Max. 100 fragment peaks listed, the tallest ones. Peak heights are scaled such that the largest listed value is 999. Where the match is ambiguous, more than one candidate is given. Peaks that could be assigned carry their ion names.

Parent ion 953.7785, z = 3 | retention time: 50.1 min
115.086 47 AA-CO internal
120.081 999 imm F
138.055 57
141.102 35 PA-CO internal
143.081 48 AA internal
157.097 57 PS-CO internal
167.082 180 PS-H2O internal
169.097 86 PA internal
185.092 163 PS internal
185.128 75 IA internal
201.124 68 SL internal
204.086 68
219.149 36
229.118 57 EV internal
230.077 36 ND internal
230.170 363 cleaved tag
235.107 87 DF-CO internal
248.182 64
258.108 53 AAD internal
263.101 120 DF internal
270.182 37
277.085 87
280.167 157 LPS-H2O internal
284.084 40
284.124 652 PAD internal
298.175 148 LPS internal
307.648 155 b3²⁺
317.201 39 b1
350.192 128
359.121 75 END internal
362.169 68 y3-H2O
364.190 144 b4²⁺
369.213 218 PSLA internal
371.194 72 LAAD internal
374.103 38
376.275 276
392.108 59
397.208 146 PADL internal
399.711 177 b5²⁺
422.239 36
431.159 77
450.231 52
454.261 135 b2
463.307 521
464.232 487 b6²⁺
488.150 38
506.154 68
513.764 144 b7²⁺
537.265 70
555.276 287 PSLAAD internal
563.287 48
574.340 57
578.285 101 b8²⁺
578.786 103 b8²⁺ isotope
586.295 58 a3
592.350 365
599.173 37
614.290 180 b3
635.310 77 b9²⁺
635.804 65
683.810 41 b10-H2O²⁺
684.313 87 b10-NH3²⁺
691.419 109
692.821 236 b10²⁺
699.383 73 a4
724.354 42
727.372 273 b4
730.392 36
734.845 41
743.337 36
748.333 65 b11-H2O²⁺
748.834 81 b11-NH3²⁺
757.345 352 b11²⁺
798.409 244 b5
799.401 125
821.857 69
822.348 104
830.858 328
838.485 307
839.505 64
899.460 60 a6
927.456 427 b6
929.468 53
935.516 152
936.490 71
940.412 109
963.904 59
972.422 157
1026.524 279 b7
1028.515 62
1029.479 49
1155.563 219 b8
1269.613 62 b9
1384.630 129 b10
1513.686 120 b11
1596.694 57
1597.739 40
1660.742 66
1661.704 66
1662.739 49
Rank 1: (tmt)-SHC(cam)IAEVENDEMPADLPSLAADFV, moderate, 75% / none of these, very weak, 25%

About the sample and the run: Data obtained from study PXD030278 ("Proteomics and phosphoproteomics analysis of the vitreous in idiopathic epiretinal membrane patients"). The sample analysed here came from Homo sapiens. Sample conditions: material: vitreous humor. Peptides were generated by digestion with trypsin. The instrument was Orbitrap Exploris 480, and the fragmentation method was HCD.